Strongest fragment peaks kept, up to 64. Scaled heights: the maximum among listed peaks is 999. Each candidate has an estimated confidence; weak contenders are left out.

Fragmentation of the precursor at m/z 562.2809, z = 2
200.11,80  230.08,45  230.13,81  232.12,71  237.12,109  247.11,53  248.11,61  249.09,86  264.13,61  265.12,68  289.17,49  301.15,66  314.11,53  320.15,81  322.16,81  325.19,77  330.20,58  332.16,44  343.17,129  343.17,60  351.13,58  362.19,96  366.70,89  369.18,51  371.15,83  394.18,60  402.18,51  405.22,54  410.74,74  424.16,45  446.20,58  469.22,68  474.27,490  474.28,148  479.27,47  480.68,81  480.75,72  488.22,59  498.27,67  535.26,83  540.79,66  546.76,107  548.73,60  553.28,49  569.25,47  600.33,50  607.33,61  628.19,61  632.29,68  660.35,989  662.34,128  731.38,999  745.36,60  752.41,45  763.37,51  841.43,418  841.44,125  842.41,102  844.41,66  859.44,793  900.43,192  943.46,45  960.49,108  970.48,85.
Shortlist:
  YTQAWIEGR	50%
  YTQAWLEGR	50%
Leucine and isoleucine cannot be told apart here.
Peak annotations (first sequence): y(6)+ at 731.38, y(5)+ at 660.35, y(7)+ at 859.44, y(4)+ at 474.27, y(7)-H2O+ at 841.43, a(2)+ at 237.12, y(8)+ at 960.49, y(7)-NH3+ at 842.41, y(5)-NH3++ at 322.16, internal QA at 200.11, y(8)++ at 480.75, b(2)+ at 265.12, b(5)-H2O+ at 632.29, y(3)-H2O+ at 343.17, b(2)-H2O+ at 247.11, b(6)+ at 763.37, precursor-H2O++ at 553.28, y(8)-NH3+ at 943.46

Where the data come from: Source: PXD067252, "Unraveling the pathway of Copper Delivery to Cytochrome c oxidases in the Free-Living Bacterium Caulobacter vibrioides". The sample derives from Caulobacter vibrioides NA1000. Sample details: strain: NA1000; material: whole cells. Enzymatic digestion was performed using trypsin. Which instrument? timsTOF Pro.